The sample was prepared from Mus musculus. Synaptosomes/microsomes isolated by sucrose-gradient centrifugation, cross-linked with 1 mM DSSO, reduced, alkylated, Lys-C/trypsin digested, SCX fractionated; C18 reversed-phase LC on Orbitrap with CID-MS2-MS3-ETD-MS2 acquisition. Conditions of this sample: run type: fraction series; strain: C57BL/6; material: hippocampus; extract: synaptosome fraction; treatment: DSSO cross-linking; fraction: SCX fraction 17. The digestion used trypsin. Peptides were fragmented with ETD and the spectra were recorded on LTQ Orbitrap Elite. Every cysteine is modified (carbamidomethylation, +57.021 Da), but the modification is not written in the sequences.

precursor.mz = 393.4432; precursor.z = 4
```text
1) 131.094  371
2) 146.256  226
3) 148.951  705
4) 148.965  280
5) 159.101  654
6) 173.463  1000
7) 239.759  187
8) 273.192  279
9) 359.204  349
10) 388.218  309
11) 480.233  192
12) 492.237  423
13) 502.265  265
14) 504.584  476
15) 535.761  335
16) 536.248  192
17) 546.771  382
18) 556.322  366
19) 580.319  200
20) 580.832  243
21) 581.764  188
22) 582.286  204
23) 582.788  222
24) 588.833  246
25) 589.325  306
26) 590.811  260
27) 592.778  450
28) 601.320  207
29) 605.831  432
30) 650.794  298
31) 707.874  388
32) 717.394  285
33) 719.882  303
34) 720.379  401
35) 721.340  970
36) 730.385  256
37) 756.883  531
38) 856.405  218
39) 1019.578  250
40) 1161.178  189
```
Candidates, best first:
- LAADNSKDPYDPHK (confidence 0.99)
Calculated monoisotopic mass: 1569.7423 Da | Bonds covered: 7 of 13 | Neutral mass: 1569.744 Da | Order not fixed by the main ion series: L1-A3, D8-Y10, D11-H13
Assigned peaks:
131.094: z1
273.192: c3
359.204: c7^2+
388.218: c4
480.233: z4
492.237: z8^2+
502.265: c5
535.761: z9^2+
546.771: c10^2+
592.778: z10^2+
717.394: c7
721.340: c13^2+